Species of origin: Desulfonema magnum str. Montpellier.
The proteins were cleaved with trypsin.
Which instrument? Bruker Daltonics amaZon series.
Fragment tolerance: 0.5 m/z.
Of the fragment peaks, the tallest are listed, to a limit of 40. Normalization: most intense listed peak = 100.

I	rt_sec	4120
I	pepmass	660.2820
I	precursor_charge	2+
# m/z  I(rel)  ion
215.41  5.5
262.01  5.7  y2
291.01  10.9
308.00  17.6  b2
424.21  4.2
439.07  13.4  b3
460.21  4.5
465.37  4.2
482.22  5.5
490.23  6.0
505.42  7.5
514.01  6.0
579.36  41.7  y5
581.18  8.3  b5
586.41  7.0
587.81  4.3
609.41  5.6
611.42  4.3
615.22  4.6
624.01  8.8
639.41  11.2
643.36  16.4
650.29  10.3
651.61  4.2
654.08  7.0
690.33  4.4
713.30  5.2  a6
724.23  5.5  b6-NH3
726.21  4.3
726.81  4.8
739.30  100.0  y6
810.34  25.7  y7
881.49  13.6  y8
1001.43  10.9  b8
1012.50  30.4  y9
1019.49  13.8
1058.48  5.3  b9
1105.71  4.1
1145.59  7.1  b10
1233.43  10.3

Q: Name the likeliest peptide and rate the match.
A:
#1 FC(cam)MAAC(cam)PYGSR | 0.99